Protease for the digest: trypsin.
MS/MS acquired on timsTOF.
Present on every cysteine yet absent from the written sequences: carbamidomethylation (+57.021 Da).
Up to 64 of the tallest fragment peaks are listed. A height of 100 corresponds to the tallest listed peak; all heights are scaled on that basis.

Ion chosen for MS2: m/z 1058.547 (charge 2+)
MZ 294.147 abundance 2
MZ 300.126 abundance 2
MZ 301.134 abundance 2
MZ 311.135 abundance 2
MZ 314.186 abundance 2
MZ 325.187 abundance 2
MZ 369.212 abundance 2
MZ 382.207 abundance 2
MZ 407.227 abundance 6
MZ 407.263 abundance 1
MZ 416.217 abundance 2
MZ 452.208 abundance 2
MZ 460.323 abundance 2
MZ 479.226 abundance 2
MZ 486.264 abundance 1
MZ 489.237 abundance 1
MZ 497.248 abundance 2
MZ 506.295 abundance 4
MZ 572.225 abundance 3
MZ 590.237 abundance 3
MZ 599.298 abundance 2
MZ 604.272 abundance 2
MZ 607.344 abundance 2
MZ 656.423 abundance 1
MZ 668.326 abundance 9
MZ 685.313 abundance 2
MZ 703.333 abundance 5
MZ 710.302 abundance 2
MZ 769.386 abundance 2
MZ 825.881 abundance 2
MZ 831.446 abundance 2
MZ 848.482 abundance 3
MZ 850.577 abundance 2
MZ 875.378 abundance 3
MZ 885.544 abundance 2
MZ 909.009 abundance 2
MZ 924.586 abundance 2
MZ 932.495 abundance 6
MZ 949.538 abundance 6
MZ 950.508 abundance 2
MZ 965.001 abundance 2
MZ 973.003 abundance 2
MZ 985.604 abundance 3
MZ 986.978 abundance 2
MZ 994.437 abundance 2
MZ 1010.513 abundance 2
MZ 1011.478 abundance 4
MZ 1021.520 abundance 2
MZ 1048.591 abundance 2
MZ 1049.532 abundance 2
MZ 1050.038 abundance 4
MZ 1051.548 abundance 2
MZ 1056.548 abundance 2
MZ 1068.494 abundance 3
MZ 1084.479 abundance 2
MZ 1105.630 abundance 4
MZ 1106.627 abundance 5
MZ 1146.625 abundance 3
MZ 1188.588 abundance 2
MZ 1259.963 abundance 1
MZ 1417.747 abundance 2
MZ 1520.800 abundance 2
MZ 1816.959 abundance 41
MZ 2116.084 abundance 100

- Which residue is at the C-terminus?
  The residue is lysine (K).

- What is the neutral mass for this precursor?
  Multiplying (m/z − 1.00728) by 2 gives a neutral mass of 2115.079 Da.

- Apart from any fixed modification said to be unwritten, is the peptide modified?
  Yes. Modification entry: oxidation on M20.

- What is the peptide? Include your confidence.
  NGQPVTADDLGVTGALTVLM[Oxidation]K (very high, 99%)

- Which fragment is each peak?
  [(294.147, "y2"), (300.126, "b3"), (325.187, "int(QPV)"), (369.212, "int(PVTA)"), (382.207, "int(GQPV)"), (407.227, "y3"), (479.226, "b5-NH3"), (506.295, "y4"), (607.344, "y5"), (668.326, "b7"), (831.446, "y8-NH3"), (848.482, "y8"), (932.495, "y9-NH3"), (949.538, "y9"), (973.003, "y19++"), (994.437, "b10-NH3"), (1011.478, "b10"), (1048.591, "y10"), (1049.532, "parent-H2O++"), (1050.038, "parent-NH3++"), (1068.494, "b11"), (1105.630, "y11"), (1106.627, "y11 13C"), (1816.959, "y18"), (2116.084, "parent")]

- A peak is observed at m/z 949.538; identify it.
  The ion y9 gives the peak at m/z 949.538; it corresponds to the last 9 residues (TGALTVLMK), charge 1+.

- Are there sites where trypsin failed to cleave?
  Zero missed sites.

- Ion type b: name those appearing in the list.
  b3, b7, b10 and b11.

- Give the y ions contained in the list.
  y2, y3, y4, y5, y8, y9, y10, y11, y18 and y19.